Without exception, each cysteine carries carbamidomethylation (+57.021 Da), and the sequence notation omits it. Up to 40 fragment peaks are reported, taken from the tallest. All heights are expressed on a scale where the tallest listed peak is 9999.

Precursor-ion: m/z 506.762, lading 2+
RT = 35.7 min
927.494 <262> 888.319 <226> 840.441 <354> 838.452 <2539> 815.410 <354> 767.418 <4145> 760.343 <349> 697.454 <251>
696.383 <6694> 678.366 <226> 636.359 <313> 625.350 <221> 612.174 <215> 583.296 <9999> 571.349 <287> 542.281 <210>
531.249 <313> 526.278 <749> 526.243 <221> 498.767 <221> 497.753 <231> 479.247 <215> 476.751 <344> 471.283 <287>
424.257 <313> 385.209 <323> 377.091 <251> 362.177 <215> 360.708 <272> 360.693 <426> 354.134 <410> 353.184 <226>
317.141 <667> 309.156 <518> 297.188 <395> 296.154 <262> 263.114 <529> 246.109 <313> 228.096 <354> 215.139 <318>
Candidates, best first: {"SSAALGFGFR": "almost certain"}
Modified residues: none
Formula: C46H69N13O13
Calculated mass: 1011.5138 Da
Explained intensity: 74%
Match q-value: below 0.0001
Taxon: Caulobacter vibrioides
Precursor neutral mass: 1011.509 Da
Residues the ladder does not order: F7-R10
Marked peaks: 583.296 (y5) | 696.383 (y6) | 767.418 (y7) | 838.452 (y8) | 526.278 (y4) | 317.141 (b4) | 228.096 (b3-18) | 246.109 (b3) | 497.753 (p-18^2+) | 362.177 (y3-17)

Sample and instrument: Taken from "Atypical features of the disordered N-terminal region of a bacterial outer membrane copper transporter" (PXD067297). Sampled organism(s): Caulobacter vibrioides NA1000. The sample: strain: NA1000; medium: PYE. Protease used: trypsin. Which instrument? timsTOF Pro.